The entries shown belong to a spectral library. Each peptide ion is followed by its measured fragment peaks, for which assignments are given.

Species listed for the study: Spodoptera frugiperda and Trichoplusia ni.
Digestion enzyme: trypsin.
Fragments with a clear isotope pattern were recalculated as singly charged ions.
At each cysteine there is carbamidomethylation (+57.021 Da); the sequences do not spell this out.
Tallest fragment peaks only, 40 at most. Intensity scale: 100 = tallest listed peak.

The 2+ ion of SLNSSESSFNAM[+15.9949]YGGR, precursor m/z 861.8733
157.06 12
173.13 100 a2+
174.09 15 internal-NS-CO
175.12 30 y1+
201.12 52 b2+
202.08 37 internal-NS
217.08 11 internal-SE
253.09 11
270.15 10
271.10 9
286.10 9
289.16 33 y3+
315.17 17 b3+
400.14 9
452.22 35 y4+
515.13 12
535.26 14 y5-CH4SO+
599.26 22 y5+
606.30 15 y6-CH4SO+
670.30 18 y6+
720.34 28 y7-CH4SO+
764.37 10
784.34 30 y7+
817.48 62
844.50 12
867.41 30 y8-CH4SO+
931.41 22 y8+
954.44 46 y9-CH4SO+
1018.44 29 y9+
1041.48 79 y10-CH4SO+
1105.47 47 y10+
1152.50 9
1170.52 45 y11-CH4SO+
1234.52 20 y11+
1257.55 43 y12-CH4SO+
1321.55 21 y12+
1344.58 31 y13-CH4SO+
1408.58 14 y13+
1458.63 17 y14-CH4SO+
1615.78 43
Confidence: very strong, 99%

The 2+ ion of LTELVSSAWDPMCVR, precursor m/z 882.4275
110.07 8
120.08 12
129.10 7
136.08 15
147.11 6
175.12 14 y1+
185.17 4 internal-LV-CO
187.14 7 a2+
197.13 20 b2-H2O+
199.18 4
201.12 4
213.16 5 internal-LV
215.14 13 b2+
227.18 4
231.10 7 internal-TE
243.13 8 internal-EL
294.15 5
319.16 4
326.17 23 b3-H2O+
344.18 25 b3+
375.17 5
416.13 4
425.24 4
428.18 5
443.25 4 internal-TELV
457.27 8 b4+
586.23 5
631.30 19
645.28 6 y5-NH3+
662.31 100 y5+
777.34 6 y6+
817.43 6
963.42 11 y7+
1034.45 8 y8+
1045.51 14
1121.49 11 y9+
1208.52 33 y10+
1307.59 13 y11+
1322.62 4
1420.68 4 y12+
Confidence: very strong, 99%

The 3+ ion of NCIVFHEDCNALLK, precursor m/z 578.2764
110.07 48 immonium H
115.05 11
120.08 52 immonium F
129.10 50 y1-H2O+
130.09 30 y1-NH3+
132.08 48
136.08 35
142.12 16
147.11 53 y1+
169.13 39
175.12 16
177.10 17
183.11 16
185.17 15
187.14 100 y3++
197.13 19
199.07 19
200.14 56
201.12 11
215.14 21
217.14 11
228.13 21
235.11 16
246.13 12 internal-CI-CO
260.20 23 y2+
267.11 11 internal-HE
274.12 11 internal-CI
275.08 21 b2+
285.14 25 internal-FH
314.10 19
357.18 14
702.43 22
730.43 20
815.51 20
833.42 11 y7+
942.47 16
962.46 25 y8+
1043.51 16
1099.52 54 y9+
1246.59 24 y10+
Confidence: very strong, 99%

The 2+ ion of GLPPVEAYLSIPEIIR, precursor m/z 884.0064
120.08 4
126.06 4
136.08 15 immonium Y
143.12 4 a2+
169.13 9 internal-PV-CO
175.12 11 y1+
195.11 5 internal-PP
197.13 8 internal-PV
227.10 3 internal-PE
278.11 3
294.18 16 internal-PPV
326.17 8 internal-PVE
340.19 3 internal-IPE
381.21 4
393.14 7
397.21 7 internal-PVEA
401.29 6 y3+
423.22 19 internal-PPVE
466.27 4
494.26 8 internal-PPVEA
560.27 3 internal-PVEAY
610.36 4 y5-NH3+
627.38 22 y5+
629.33 4
657.32 6 internal-PPVEAY
740.47 7 y6+
742.40 3
770.41 5
827.50 28 y7+
839.43 3
857.44 3
940.58 22 y8+
952.51 3
1103.65 22 y9+
1174.68 23 y10+
1303.73 23 y11+
1402.79 10 y12+
1499.85 28 y13+
1578.89 3 y14-H2O+
1596.90 100 y14+
Confidence: very strong, 99%

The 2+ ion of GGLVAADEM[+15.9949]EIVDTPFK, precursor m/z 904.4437
120.08 16 immonium F
129.10 15 y1-H2O+
138.06 54
147.11 22 y1+
171.11 19
175.12 72
202.05 15
219.08 42
223.11 15
228.13 100 b3+
233.13 22
262.09 14
271.17 29
288.10 35
294.18 13 y2+
299.17 26
299.21 23 a4+
306.11 26
327.20 21 b4+
344.17 26
383.19 16
391.24 55 y3+
401.18 16
411.19 37
451.23 16
492.28 44 y4+
564.31 51
606.33 35
607.32 36 y5+
679.34 65
706.38 19 y6+
794.37 77
893.44 36
1040.51 29
1127.54 26
1241.58 30
1324.62 33
1346.65 15 y12-CH4SO+
1417.69 25 y13-CH4SO+
1524.70 13
Confidence: very strong, 99%